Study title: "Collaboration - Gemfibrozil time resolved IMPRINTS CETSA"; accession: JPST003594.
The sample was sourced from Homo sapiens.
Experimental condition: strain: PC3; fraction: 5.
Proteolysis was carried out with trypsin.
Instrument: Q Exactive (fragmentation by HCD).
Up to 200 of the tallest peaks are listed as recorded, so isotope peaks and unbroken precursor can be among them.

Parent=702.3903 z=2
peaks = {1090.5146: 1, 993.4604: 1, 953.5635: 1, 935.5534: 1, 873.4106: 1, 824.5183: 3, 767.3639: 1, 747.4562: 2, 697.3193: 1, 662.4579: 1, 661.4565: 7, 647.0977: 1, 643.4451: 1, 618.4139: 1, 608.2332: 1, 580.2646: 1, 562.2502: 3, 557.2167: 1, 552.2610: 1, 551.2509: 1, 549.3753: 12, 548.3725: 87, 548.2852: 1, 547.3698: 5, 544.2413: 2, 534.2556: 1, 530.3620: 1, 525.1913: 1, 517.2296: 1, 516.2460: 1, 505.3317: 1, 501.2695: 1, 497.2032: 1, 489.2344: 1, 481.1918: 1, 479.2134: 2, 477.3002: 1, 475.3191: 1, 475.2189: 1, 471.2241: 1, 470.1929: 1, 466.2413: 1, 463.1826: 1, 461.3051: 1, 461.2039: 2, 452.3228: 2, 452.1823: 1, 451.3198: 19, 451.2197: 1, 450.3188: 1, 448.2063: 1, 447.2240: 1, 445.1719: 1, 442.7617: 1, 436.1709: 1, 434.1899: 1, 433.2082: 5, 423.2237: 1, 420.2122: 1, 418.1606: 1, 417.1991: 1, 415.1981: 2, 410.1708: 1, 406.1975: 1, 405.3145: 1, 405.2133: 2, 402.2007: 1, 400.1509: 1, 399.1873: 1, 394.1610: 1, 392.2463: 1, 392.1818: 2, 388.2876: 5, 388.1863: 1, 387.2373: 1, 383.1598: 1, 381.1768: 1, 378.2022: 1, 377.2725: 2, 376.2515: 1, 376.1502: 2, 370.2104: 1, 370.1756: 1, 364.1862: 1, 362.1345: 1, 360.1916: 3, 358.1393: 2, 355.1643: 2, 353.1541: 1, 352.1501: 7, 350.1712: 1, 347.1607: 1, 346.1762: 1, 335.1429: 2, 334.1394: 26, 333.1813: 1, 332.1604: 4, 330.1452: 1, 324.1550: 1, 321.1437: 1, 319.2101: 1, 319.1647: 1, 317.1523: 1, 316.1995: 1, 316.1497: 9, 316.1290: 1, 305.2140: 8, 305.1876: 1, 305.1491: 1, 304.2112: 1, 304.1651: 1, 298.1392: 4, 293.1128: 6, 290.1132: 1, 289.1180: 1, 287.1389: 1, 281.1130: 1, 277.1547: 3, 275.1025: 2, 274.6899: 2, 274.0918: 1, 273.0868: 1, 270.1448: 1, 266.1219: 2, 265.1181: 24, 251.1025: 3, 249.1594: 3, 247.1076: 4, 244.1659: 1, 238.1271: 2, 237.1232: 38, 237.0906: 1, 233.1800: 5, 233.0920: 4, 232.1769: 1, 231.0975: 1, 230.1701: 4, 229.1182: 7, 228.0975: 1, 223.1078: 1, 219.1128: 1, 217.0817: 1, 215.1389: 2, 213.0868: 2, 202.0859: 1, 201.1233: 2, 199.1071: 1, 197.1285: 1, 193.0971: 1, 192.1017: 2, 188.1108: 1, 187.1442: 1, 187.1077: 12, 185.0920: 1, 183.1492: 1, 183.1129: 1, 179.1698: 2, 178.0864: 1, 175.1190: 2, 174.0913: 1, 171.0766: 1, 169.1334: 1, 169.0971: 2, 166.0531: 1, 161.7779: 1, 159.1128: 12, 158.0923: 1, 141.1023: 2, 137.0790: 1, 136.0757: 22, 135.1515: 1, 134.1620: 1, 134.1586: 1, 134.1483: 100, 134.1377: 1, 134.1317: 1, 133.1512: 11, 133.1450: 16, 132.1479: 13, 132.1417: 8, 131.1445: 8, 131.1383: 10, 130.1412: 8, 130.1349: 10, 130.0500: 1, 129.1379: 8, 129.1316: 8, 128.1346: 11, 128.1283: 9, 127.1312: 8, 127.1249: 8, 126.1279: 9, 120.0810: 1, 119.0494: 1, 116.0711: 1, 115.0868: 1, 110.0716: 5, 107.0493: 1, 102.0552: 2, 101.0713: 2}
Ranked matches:
  TYSVEYLPK[TMTpro] [99%]
Modified residues: a TMTpro tag on K9 | Precursor mass error: -0.6 ppm | Bond coverage: 7 of 8 | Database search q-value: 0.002 | Source protein: Filamin-B (FLNB, O75369) | Species: Homo sapiens | Precursor neutral mass: 1402.766 Da | Residues the ladder does not order: T1-Y2
Fragment assignments:
ion	m/z
Imm-E	102.0552
reporter	126.1279
reporter	127.1249
reporter	127.1312
reporter	128.1283
reporter	128.1346
reporter	129.1316
reporter	129.1379
reporter	130.1349
reporter	130.1412
reporter	131.1383
reporter	131.1445
reporter	132.1417
reporter	132.1479
reporter	133.1450
reporter	133.1512
reporter	134.1483
reporter	134.1586
reporter	135.1515
Imm-Y	136.0757
Imm-Y M+1	137.0790
SV-CO internal	159.1128
SV-H2O internal	169.0971
SV internal	187.1077
SV internal M+1	188.1108
VE-CO internal	201.1233
YS-CO internal	223.1078
VE internal	229.1182
YS-H2O internal	233.0920
a2	237.1232
a2 M+1	238.1271
b2-H2O	247.1076
YL-CO internal	249.1594
YS internal	251.1025
b2	265.1181
b2 M+1	266.1219
EY-H2O internal	275.1025
YL internal	277.1547
EY internal	293.1128
SVE-H2O internal	298.1392
intact tag	305.2140
SVE internal	316.1497
SVE internal M+1	317.1523
a3	324.1550
YSV-H2O internal	332.1604
b3-H2O	334.1394
b3-H2O M+1	335.1429
YSV internal	350.1712
b3	352.1501
b3 M+1	353.1541
EYL-H2O internal	388.1863
VEY internal	392.1818
EYL internal	406.1975
a4	423.2237
b4-H2O	433.2082
b4	451.2197
y1	451.3198
y1 M+1	452.3228
YSVE internal	479.2134
y2-H2O	530.3620
y2	548.3725
y2 M+1	549.3753
b5-H2O	562.2502
b5	580.2646
y3-H2O	643.4451
y3	661.4565
y3 M+1	662.4579
y4	824.5183
y5-H2O	935.5534
y5	953.5635